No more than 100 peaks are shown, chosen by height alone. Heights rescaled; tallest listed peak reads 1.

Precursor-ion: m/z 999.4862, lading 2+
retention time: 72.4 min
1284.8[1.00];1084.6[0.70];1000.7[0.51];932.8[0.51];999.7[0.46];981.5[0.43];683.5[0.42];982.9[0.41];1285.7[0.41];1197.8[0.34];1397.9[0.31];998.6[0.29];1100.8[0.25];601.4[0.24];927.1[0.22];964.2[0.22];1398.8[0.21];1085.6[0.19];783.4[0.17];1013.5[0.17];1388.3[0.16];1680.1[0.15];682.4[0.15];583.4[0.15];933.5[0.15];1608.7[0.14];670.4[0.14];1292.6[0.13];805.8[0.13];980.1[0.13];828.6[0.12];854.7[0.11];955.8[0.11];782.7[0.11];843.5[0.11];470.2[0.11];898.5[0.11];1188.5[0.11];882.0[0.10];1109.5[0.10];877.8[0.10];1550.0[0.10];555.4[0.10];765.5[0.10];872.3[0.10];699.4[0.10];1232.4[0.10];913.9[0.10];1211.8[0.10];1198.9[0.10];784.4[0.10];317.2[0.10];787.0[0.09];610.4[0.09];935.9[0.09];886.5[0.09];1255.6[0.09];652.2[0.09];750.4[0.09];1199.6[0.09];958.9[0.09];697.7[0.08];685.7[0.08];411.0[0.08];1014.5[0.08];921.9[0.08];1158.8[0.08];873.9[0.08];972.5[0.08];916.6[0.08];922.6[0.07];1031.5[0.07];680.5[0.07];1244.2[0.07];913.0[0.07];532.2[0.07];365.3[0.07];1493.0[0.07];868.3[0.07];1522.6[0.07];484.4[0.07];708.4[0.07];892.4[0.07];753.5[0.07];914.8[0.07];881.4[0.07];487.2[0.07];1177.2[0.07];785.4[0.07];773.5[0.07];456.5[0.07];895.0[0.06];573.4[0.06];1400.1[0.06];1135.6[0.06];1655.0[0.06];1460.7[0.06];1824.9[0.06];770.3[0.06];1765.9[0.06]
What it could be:
  LTESGILSIADESFSEGSR [99%]
PTMs: none | Formula: C84H136N22O34 | Theoretical neutral mass: 1996.9589 Da | Mass error: -0.5 ppm | Explained intensity: 34% | Backbone bonds with an ion: 9 of 18 | Taxon: Butyrivibrio fibrisolvens | Precursor neutral mass: 1996.958 Da | Residues the ladder does not order: L1-E3, S4-I6, E12-S13, F14-E16, G17-R19
Peak annotations: y12 1284.8, y10 1084.6, y12 isotope 1285.7, y11 1197.8, y13 1397.9, b11 1100.8, b6 601.4, y13 isotope 1398.8, y10 isotope 1085.6, y9 1013.5, b16 1680.1, y6 682.4, b6-H2O 583.4, y8 898.5, y13^2 699.4, b12-H2O 1211.8, y11 isotope 1198.9, y9 isotope 1014.5, y14-H2O 1493.0, a8 773.5, a6 573.4, y16 1655.0, y17-H2O 1765.9

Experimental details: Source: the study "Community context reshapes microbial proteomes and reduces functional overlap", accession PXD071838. Protease used: trypsin. The method of fragmentation was CID. Fragment tolerance: 0.5 m/z.